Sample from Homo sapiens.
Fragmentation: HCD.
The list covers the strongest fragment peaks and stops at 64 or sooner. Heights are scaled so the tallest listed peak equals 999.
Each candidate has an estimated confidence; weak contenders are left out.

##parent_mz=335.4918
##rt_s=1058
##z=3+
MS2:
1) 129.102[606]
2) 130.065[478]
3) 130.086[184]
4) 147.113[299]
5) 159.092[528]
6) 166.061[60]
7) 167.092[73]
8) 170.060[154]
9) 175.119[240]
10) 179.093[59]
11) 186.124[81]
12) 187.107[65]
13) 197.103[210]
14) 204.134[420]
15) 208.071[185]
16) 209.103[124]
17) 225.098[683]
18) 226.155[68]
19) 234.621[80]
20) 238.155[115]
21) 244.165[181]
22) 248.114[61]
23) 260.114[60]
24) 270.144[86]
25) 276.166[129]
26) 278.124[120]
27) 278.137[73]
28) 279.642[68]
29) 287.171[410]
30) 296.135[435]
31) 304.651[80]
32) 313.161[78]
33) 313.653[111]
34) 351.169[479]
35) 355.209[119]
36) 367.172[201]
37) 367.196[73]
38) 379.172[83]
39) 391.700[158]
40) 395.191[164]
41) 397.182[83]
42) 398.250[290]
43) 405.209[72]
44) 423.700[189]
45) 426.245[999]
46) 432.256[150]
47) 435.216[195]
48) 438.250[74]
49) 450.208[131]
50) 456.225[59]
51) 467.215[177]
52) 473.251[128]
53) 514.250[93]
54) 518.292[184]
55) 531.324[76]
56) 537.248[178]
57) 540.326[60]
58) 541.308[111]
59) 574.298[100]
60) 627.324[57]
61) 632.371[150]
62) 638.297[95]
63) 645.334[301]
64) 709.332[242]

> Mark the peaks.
{"y1+ +K": 147.113, "y2+ +G": 204.134, "y3+ +M[Oxidation]": 351.169, "y4+ +W": 537.248, "y5+ +T": 638.297, "y6+ +A": 709.332, "y7++ +H": 423.700, "y8++ +S": 467.215, "b3+ +ASH": 296.135, "b4+ +A": 367.172, "y1-H2O+": 129.102, "y1-NH3+": 130.086, "y2-H2O+": 186.124, "y2-NH3+": 187.107, "y3-CH4SO+": 287.171, "y4-CH4SO+": 473.251, "y5-CH4SO+": 574.298, "y6-CH4SO+": 645.334, "y7-CH4SO++": 391.700, "y8-CH4SO++": 435.216, "b3-H2O+": 278.124, "b5-H2O+": 450.208, "int(SHAT)": 397.182, "imm. W": 159.092}

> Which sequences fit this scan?
ASHATWM[Oxidation]GK
Posterior probability: 99%

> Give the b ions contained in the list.
b3 and b4.

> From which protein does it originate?
Xaa-Pro dipeptidase (PEPD, P12955), residues 102 to 110.